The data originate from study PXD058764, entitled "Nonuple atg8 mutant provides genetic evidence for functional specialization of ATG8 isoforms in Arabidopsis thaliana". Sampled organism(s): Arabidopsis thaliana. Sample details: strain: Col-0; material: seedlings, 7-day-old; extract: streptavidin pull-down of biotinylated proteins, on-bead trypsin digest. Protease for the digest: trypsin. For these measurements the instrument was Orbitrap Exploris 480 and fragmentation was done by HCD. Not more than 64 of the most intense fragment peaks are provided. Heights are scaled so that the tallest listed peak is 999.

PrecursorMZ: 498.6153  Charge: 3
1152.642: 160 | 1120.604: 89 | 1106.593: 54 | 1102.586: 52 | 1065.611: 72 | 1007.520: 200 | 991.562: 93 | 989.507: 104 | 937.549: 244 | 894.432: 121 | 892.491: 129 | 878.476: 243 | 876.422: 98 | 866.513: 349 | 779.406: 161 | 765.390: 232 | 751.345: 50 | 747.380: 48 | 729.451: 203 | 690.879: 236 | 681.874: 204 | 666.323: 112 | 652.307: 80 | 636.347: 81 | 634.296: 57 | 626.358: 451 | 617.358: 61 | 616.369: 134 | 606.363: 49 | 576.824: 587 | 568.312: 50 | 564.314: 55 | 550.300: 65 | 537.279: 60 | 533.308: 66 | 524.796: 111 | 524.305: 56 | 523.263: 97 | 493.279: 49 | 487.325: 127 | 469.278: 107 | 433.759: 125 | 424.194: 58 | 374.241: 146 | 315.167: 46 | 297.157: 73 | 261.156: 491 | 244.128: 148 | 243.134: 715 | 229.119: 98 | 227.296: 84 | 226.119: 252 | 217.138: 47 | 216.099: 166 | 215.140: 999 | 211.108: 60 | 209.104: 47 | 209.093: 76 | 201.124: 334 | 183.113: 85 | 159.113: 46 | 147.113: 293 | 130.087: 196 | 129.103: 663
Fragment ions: 147.113 is y1; 261.156 is y2; 374.241 is y3; 487.325 is y4; 616.369 is y5; 729.451 is y6; 866.513 is y7; 433.759 is y7^2; 937.549 is y8; 469.278 is y8^2; 1065.611 is y9; 533.308 is y9^2; 1152.642 is y10; 576.824 is y10^2; 626.358 is y11^2; 690.879 is y12^2; 243.134 is b2; 765.390 is b7; 878.476 is b8; 1007.520 is b9; 1120.604 is b10; 129.103 is y1-H2O; 130.087 is y1-NH3; 244.128 is y2-NH3; 524.305 is y9-H2O^2; 524.796 is y9-NH3^2; 568.312 is y10-NH3^2; 617.358 is y11-H2O^2; 681.874 is y12-H2O^2; 747.380 is b7-H2O; 989.507 is b9-H2O; 1102.586 is b10-H2O; 215.140 is a2; 201.124 is EV-CO internal; 209.104 is AH internal; 211.108 is EV-H2O internal; 216.099 is SQ internal; 229.119 is EV internal; 297.157 is VSQ-H2O internal; 315.167 is VSQ internal; 424.194 is SQAH internal; 493.279 is HLEL internal
Sequence: IEVSQAHLELLNK (confidence 99%)
Mods: none
Calculated monoisotopic mass: 1492.8249 Da
Backbone bonds with an ion: 12 of 12
Taxon: Arabidopsis thaliana
Precursor neutral mass: 1492.824 Da